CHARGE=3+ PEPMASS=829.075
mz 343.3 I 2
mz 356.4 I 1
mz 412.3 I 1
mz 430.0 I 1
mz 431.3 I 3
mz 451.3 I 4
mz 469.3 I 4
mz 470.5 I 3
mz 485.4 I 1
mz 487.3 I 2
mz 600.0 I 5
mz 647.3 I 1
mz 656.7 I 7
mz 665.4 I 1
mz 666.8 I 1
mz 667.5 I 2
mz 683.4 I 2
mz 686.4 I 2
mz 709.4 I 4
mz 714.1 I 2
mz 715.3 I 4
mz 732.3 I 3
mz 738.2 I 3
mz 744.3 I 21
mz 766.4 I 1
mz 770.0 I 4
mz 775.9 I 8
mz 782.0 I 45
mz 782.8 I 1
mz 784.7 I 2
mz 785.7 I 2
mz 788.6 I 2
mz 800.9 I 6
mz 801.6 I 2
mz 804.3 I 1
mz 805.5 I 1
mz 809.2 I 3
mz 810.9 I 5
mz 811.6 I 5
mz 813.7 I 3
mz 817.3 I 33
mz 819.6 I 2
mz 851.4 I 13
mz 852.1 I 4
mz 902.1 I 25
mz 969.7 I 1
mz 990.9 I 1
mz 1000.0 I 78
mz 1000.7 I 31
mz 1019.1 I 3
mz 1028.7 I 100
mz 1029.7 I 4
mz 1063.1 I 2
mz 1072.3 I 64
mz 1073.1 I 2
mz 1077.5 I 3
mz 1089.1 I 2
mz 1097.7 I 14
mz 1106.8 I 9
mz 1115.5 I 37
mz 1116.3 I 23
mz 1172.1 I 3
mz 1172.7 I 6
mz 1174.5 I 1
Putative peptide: unassigned

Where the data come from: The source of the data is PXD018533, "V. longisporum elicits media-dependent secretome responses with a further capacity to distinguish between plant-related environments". The sample was taken from Verticillium longisporum. Experimental condition: strain: Vl43; material: culture supernatant (exoproteome); medium: simulated xylem medium; time: 4 days in test medium after 4 days pre-culture. Proteins were proteolysed with trypsin. Run on LTQ Orbitrap Velos, fragmented with CID. Expect fragment mass errors of up to 0.5 m/z.